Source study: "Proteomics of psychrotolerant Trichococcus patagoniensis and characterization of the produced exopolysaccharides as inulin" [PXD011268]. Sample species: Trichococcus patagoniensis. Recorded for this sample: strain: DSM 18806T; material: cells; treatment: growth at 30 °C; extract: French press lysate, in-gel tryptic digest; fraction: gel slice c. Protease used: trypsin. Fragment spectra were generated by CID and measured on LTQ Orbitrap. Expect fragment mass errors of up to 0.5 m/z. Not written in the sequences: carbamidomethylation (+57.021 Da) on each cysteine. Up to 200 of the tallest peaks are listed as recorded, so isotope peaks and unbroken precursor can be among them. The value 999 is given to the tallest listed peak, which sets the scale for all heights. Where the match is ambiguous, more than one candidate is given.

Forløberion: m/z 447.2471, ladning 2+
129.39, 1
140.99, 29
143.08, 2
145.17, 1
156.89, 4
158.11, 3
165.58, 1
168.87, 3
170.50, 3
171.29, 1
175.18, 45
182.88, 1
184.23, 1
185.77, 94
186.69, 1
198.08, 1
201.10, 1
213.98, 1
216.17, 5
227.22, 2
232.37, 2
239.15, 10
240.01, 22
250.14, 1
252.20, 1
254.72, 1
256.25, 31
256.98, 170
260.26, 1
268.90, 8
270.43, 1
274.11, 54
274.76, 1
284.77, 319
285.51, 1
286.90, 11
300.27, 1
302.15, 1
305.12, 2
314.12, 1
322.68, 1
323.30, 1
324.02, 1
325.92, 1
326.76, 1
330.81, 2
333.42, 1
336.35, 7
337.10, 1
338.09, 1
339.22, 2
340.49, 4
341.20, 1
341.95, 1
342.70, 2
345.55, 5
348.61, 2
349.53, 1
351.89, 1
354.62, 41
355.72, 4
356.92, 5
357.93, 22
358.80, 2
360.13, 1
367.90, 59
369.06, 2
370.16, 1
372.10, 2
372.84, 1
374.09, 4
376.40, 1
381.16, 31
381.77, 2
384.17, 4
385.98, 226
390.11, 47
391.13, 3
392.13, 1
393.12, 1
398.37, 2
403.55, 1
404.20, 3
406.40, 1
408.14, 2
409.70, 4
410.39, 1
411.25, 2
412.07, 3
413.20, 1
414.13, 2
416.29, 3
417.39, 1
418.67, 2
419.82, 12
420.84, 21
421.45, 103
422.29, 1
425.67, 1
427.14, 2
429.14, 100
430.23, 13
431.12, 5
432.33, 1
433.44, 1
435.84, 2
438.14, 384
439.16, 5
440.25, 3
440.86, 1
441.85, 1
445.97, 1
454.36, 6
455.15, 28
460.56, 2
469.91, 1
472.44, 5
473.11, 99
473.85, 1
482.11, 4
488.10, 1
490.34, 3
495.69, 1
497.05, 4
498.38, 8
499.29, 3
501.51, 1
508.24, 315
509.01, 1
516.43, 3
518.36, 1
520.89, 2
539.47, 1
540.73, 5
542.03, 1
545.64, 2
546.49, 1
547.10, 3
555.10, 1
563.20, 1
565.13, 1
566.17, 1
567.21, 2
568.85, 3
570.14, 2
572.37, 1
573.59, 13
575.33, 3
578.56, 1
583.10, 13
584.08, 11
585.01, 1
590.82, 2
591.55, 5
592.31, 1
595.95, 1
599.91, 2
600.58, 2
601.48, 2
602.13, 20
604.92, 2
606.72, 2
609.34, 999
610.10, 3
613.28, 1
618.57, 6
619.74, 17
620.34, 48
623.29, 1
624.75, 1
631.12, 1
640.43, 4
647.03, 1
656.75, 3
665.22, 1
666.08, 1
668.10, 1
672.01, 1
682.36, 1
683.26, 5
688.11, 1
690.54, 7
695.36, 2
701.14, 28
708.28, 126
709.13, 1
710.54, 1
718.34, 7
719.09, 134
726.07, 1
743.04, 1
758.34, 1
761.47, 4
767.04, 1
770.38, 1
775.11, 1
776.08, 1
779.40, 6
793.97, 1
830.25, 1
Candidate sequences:
1) GGAVTSFVR - 99%
PTMs: none | Monoisotopic mass: 892.4767 Da | Error: +3.3 ppm | Explained intensity: 84% | From protein: Elongation factor Ts (tsf, A0A2T5IK99) | Residues: 261-269 | Organism: Trichococcus patagoniensis | Measured neutral mass: 892.480 Da
Interpreted peaks:
m/z 175.18: y1
m/z 274.11: y2
m/z 421.45: y3
m/z 508.24: y4
m/z 609.34: y5
m/z 708.28: y6
m/z 354.62: y6^2+
m/z 390.11: y7^2+
m/z 185.77: b3
m/z 284.77: b4
m/z 385.98: b5
m/z 473.11: b6
m/z 620.34: b7
m/z 719.09: b8
m/z 256.25: y2-H2O
m/z 381.16: y7-H2O^2+
m/z 367.90: b5-H2O
m/z 455.15: b6-H2O
m/z 701.14: b8-H2O
m/z 256.98: y2-NH3 or a4
m/z 438.14: precursor-H2O^2+
m/z 369.06: b5-H2O iso1
m/z 422.29: y3 iso1
m/z 709.13: y6 iso1